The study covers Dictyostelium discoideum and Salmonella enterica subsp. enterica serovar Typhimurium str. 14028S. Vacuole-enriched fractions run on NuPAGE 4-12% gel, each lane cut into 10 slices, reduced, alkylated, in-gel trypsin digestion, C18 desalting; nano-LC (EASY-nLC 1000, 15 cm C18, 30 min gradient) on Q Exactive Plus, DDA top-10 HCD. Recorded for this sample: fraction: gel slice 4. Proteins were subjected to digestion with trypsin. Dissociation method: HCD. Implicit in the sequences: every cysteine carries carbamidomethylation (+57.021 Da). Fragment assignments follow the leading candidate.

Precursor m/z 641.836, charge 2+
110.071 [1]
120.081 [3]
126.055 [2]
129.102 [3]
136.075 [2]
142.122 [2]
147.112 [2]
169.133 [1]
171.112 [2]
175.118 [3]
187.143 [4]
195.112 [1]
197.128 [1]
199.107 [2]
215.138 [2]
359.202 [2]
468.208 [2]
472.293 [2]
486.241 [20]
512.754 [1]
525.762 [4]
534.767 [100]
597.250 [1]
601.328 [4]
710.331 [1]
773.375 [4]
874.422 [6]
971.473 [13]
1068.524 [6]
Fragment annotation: 175.118 y1 | 359.202 y3 | 601.328 y5 | 773.375 y7 | 874.422 y8 | 971.473 y9 | 486.241 y9^2+ | 1068.524 y10 | 534.767 y10^2+ | 215.138 b2 | 525.762 y10-18^2+ | 197.128 b2-18 | 187.143 a2 | 171.112 internal TP-28 | 195.112 internal PP | 199.107 internal TP | 468.208 internal PPTGD | 597.250 internal PPTGDE
Proposed peptide: LTPPTGDELPSR
Certainty: very strong, 99%
Next best: -
Mods: none | Chemical formula: C55H91N15O20 | Monoisotopic mass: 1281.6565 Da | Observed mass: 1281.657 Da | Stretches of unproven order: L1-T2, G6-D7, E8-L9, P10-S11